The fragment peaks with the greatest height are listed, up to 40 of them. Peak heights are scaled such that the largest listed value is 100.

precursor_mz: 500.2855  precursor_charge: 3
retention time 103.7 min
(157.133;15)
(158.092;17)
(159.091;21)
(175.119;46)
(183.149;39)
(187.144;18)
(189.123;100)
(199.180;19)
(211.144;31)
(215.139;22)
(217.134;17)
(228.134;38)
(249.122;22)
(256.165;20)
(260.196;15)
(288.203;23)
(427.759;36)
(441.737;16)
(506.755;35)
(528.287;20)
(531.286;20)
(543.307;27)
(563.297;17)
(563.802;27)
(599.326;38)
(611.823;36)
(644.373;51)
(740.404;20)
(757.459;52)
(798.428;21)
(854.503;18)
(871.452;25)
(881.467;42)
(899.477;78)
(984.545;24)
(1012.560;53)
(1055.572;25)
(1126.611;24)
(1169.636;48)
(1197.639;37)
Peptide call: AAIMRPSATLNAIIG, very strong, 99%
PTMs: none
Monoisotopic mass: 1497.8337 Da
Error: +0.6 ppm
Explained intensity: 37%
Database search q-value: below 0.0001
Precursor neutral mass: 1497.835 Da
Identified fragments: y2 at 189.123; b3 at 256.165; b5 at 543.307; b8 at 798.428; b9 at 899.477; b10 at 1012.560; b11 at 1126.611; b11++ at 563.802; b12 at 1197.639; b12++ at 599.326; b9-H2O at 881.467

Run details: The study covers Alteromonas macleodii and Ruegeria pomeroyi DSS-3. The sample: strain: DSS-3; material: cells; medium: acetate. Protein digestion was performed with trypsin. Spectrometer: Orbitrap Fusion.